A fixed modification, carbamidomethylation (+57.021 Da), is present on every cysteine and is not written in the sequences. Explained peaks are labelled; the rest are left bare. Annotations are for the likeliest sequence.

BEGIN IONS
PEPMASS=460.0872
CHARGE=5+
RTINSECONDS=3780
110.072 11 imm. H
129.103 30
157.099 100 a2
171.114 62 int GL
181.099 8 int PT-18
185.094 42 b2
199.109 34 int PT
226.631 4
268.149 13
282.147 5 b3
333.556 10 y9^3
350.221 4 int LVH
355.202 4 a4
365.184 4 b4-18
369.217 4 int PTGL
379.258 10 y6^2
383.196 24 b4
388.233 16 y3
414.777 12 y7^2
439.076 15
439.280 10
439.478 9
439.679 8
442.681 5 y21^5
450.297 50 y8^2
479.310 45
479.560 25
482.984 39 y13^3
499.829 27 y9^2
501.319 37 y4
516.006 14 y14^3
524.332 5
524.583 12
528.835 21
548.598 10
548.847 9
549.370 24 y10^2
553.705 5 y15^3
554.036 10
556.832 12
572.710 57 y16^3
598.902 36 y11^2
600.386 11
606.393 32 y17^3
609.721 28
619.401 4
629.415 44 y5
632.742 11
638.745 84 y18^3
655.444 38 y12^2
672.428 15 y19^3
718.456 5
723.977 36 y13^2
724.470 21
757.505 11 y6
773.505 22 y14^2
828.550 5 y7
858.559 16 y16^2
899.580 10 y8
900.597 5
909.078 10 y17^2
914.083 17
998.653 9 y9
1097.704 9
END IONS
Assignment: SPPTPTGLVHLVVVAAKKLVNR, 0.99
Modified residues: none | Formula: C105H182N30O27 | Precursor error: +8.9 ppm | Matched intensity: 74% | Source protein: Uncharacterized protein KIAA2013 (KIAA2013, Q8IYS2) | Observed mass: 2295.400 Da | Stretches of unproven order: V20-R22

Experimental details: The sample under study is from Homo sapiens. Enzyme used for proteolysis: trypsin. Fragmentation mode: HCD.